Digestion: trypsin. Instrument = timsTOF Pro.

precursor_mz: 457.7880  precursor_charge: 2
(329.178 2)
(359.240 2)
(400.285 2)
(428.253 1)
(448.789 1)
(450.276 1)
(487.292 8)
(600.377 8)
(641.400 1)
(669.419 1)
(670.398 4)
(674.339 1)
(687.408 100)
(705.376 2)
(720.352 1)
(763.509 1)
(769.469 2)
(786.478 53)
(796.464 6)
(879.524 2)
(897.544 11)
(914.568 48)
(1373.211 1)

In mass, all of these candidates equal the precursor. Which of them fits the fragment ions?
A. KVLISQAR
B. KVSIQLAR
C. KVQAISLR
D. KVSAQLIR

B
Per candidate, the matched b and y ions number 3 for A, 6 for B, 2 for C and 3 for D.

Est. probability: 0.99
Peak identities: int(SIQ) (329.178); y3 (359.240); precursor-H2O^2+ (448.789); y4 (487.292); y5 (600.377); b6 (669.419); y6 (687.408); y7 (786.478); precursor (914.568)